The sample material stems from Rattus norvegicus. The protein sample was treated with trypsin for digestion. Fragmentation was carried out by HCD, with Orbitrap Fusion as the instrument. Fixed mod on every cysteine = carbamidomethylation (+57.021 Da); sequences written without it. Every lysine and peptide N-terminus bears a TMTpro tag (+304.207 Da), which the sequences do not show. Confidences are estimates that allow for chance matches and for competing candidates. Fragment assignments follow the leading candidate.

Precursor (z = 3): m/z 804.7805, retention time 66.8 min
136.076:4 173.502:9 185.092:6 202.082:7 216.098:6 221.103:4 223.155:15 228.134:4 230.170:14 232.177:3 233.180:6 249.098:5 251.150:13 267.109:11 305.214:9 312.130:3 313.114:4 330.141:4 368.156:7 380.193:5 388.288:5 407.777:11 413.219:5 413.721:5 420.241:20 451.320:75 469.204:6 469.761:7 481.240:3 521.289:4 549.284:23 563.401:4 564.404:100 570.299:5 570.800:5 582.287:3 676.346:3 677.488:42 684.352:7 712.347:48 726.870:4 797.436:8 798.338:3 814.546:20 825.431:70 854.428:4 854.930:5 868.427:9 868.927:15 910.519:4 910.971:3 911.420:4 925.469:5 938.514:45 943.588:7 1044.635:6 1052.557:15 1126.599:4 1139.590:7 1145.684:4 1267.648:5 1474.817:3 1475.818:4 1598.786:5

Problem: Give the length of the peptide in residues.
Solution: The peptide has 15 residues.

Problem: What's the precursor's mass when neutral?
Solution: A neutral mass of 2411.320 Da follows from (m/z − 1.00728) × 3.

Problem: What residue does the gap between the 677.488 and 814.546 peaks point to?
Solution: The spacing of 137.058 matches histidine (H), whose residue mass is 137.059.

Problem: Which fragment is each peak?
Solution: 451.320: y1 +K, 564.404: y2 +I, 677.488: y3 +I, 814.546: y4 +H, 407.777: y4^2+, 943.588: y5 +E, 1044.635: y6 +T, 1145.684: y7 +T, 1474.817: y10 +NSQ, 420.241: b1 +D, 549.284: b2 +E, 712.347: b3 +Y, 825.431: b4 +L, 938.514: b5 +I, 1052.557: b6 +N, 1139.590: b7 +S, 1267.648: b8 +Q, 1598.786: b11 +TTE, 868.427: b12^2+ +H, 521.289: a2, 684.352: a3, 797.436: a4, 910.519: a5, 202.082: internal NS, 216.098: internal SQ, 223.155: internal HI-28, 228.134: internal IN, 249.098: internal EH-18, 251.150: internal HI, 267.109: internal EH, 312.130: internal NSQ-18, 330.141: internal NSQ, 368.156: internal TEH, 380.193: internal EHI, 469.204: internal TTEH, 481.240: internal TEHI, 136.076: Imm-Y, 305.214: intact tag, 868.927: b12^2+ 13C, 1475.818: y10 13C

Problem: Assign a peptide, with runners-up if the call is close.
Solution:
* DEYLINSQTTEHIIK, probability 0.99

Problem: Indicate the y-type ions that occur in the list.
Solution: y1, y2, y3, y4, y5, y6, y7 and y10.

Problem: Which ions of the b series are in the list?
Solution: b1, b2, b3, b4, b5, b6, b7, b8, b11 and b12.